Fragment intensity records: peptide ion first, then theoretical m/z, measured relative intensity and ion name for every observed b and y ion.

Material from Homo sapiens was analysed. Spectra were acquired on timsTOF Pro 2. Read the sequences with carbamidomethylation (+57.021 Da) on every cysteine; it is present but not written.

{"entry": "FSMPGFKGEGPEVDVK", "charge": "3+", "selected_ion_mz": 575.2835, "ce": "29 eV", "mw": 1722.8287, "moz": [679.851, 789.369, 788.887, 235.108, 631.325, 682.321, 739.835, 602.814, 529.280, 589.319, 460.277, 745.371, 463.201, 743.393, 686.372, 872.436, 361.208, 1057.552, 929.457, 1264.567], "RelativeIntensity": [100, 29, 24, 22, 17, 17, 15, 15, 14, 14, 13, 13, 11, 10, 10, 9, 8, 7, 7, 6], "ion": ["y13++", "b15++", "y15++", "b2+", "y12++", "b13++", "b14++", "y11++", "y10++", "y5+", "y4+", "y14++", "b4+", "y7+", "y6+", "y8+", "y3+", "y10+", "y9+", "b12+"]}

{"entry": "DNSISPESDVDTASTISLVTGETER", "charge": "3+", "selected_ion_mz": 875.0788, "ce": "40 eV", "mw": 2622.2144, "moz": [591.273, 743.321, 430.193, 791.389, 646.838, 1097.521, 534.252, 317.109, 304.162, 692.321, 1054.005, 517.225, 991.505, 1104.589, 1159.475, 904.473, 1363.706, 552.798], "RelativeIntensity": [100, 60, 50, 48, 44, 40, 37, 37, 35, 34, 33, 32, 31, 29, 27, 26, 22, 12], "ion": ["y5+", "b7+", "b4+", "y7+", "y12++", "y21++", "y4+", "b3+", "y2+", "y6+", "y20++", "b5+", "y9+", "y10+", "b11+", "y8+", "y13+", "y10++"]}

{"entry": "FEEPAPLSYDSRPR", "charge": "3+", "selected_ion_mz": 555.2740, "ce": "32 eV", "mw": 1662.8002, "moz": [629.831, 630.332, 545.786, 277.118, 581.304, 694.352, 515.305, 758.873, 880.427, 406.161, 497.259, 793.395, 397.201, 440.717, 258.156, 993.511, 272.172, 574.251, 745.352, 1161.601, 503.214, 1090.564], "RelativeIntensity": [100, 75, 64, 49, 46, 30, 27, 19, 18, 17, 17, 12, 12, 11, 10, 9, 8, 8, 8, 4, 4, 4], "ion": ["y11++", "y5+", "y9++", "b2+", "y10++", "y12++", "y4+", "y13++", "y7+", "b3+", "y8++", "y6+", "y6++", "y7++", "y4++", "y8+", "y2+", "b5+", "b13++", "y10+", "b4+", "y9+"]}

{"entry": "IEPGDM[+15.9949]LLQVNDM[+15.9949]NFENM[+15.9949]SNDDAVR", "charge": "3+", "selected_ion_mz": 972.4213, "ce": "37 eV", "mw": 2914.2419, "moz": [274.187, 583.741, 657.275, 519.219, 902.349, 243.134, 845.328, 689.321, 772.355, 885.439, 1602.714, 460.251, 1015.913, 1226.609, 923.389, 1112.566, 1166.474, 1013.497, 575.278, 1337.065, 1037.432, 776.353, 1427.586, 951.883], "RelativeIntensity": [100, 89, 81, 67, 59, 59, 54, 48, 46, 44, 43, 42, 42, 42, 39, 38, 38, 36, 35, 35, 33, 32, 24, 16], "ion": ["y2+", "y10++", "y11++", "y9++", "y15++", "b2+", "y14++", "y6+", "b7+", "b8+", "b14+", "y4+", "y17++", "b11+", "y8+", "b10+", "y10+", "b9+", "y5+", "y23++", "y9+", "y7+", "y12+", "y16++"]}

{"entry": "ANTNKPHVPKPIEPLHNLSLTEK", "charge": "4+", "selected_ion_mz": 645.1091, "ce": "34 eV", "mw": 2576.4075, "moz": [858.488, 745.914, 576.325, 818.962, 401.178, 544.304, 276.155, 1025.078, 763.385, 577.319, 804.446, 1054.589, 862.453, 887.492, 941.505, 626.326, 690.403], "RelativeIntensity": [100, 77, 56, 52, 47, 38, 35, 34, 28, 27, 26, 25, 25, 23, 23, 15, 11], "ion": ["y15++", "y13++", "y10++", "b15++", "b4+", "b10++", "y2+", "y18++", "b7+", "y5+", "y7+", "y9+", "b8+", "b16++", "y8+", "b6+", "y6+"]}

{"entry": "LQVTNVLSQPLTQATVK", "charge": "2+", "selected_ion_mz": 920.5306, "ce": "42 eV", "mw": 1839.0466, "moz": [857.509, 983.552, 242.150, 855.493, 341.218, 442.266, 985.568, 1072.600, 418.266, 647.372, 1185.684, 768.461, 655.377, 546.325, 246.181, 1598.911, 760.456, 556.309, 1284.752, 1398.795, 1499.843], "RelativeIntensity": [100, 76, 71, 68, 66, 66, 65, 59, 59, 58, 58, 51, 49, 48, 47, 44, 43, 35, 31, 29, 17], "ion": ["y8+", "b9+", "b2+", "b8+", "b3+", "b4+", "y9+", "y10+", "y4+", "y6+", "y11+", "b7+", "b6+", "y5+", "y2+", "y15+", "y7+", "b5+", "y12+", "y13+", "y14+"]}

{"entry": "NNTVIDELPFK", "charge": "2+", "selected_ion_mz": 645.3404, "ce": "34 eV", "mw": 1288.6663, "moz": [229.093, 294.181, 960.540, 391.234, 633.361, 504.318, 748.388, 1061.588, 861.472, 899.447], "RelativeIntensity": [100, 64, 62, 53, 42, 37, 33, 33, 27, 22], "ion": ["b2+", "y2+", "y8+", "y3+", "y5+", "y4+", "y6+", "y9+", "y7+", "b8+"]}

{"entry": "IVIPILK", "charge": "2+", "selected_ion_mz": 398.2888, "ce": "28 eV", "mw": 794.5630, "moz": [470.334, 583.418, 373.281, 682.486, 260.197], "RelativeIntensity": [100, 82, 57, 54, 54], "ion": ["y4+", "y5+", "y3+", "y6+", "y2+"]}

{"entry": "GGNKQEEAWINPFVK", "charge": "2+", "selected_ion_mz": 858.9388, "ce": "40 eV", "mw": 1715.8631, "moz": [604.345, 485.247, 393.250, 743.332, 490.302, 1227.575, 903.509, 614.289, 814.369, 1103.588, 717.429, 1232.631, 974.546, 1113.532], "RelativeIntensity": [100, 86, 79, 73, 70, 62, 58, 55, 49, 48, 46, 34, 32, 31], "ion": ["y5+", "b5+", "y3+", "b7+", "y4+", "b11+", "y7+", "b6+", "b8+", "y9+", "y6+", "y10+", "y8+", "b10+"]}